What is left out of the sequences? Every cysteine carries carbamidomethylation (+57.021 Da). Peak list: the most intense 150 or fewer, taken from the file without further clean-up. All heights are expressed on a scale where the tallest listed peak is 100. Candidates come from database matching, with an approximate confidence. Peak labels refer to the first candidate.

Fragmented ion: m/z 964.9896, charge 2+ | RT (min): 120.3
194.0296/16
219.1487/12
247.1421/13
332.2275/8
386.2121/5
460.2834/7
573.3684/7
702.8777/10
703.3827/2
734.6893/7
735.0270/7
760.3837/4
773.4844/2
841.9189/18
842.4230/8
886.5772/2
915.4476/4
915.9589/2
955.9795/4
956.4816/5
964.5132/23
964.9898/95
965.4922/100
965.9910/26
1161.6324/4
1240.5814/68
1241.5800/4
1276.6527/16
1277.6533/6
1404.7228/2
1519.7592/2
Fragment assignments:
- a2, 219.1487
- b2, 247.1421
- y3, 332.2275
- y4, 460.2834
- y5, 573.3684
- y12²⁺, 702.8777
- y12²⁺ M+1, 703.3827
- y13²⁺, 760.3837
- y7, 773.4844
- y14²⁺, 841.9189
- y14²⁺ M+1, 842.4230
- y8, 886.5772
- y15²⁺, 915.4476
- prec-H2O²⁺, 955.9795
- prec-H2O²⁺ M+1, 956.4816
- prec²⁺, 964.9898
- prec²⁺ M+1, 965.4922
- prec²⁺ M+2, 965.9910
- y10, 1161.6324
- y11, 1276.6527
- y11 M+1, 1277.6533
- y12, 1404.7228
- y13, 1519.7592
Sequences that fit:
1. VFYDKDCDLSIIQGKK (0.99)
Share of listed intensity explained: 73% | Bonds covered: 11 of 15 | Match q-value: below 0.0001 | Protein's organism: Pseudomonas putida

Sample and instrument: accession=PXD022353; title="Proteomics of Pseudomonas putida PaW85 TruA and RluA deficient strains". Sample: Pseudomonas putida KT2440. Conditions of this sample: strain: PaW85 (KT2440 isogenic); material: whole cells; genotype: rluA deletion; medium: M9 glucose + casamino acids; time: mid-log phase. The proteins were cleaved with trypsin. The data come from LTQ Orbitrap XL.